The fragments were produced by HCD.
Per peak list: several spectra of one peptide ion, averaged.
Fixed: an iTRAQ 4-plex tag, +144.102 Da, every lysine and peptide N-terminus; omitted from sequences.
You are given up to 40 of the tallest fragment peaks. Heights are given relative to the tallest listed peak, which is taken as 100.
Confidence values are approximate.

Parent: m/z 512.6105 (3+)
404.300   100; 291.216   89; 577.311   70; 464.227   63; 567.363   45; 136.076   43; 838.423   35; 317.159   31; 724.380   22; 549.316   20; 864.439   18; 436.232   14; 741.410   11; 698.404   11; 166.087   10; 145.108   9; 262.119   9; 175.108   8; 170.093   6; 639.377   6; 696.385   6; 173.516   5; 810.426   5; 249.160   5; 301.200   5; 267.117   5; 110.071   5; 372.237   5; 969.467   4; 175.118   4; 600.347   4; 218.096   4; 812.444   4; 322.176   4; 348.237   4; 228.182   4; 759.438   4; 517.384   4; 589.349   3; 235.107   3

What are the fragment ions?
291.22	y1
404.30	y2
567.36	y3
698.40	y4
812.44	y5
317.16	b2
464.23	b3
577.31	b4
724.38	b5
838.42	b6
969.47	b7
436.23	a3
549.32	a4
696.39	a5
810.43	a6
262.12	internal FN
136.08	imm(Y)
145.11	whole tag

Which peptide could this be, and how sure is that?
* GDFLFNMYLK (99%)

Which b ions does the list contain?
b2, b3, b4, b5, b6 and b7.

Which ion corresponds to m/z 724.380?
mz=724.380; ion=b5; description=the first 5 residues (GDFLF), charge 1+

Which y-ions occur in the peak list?
y1, y2, y3, y4 and y5.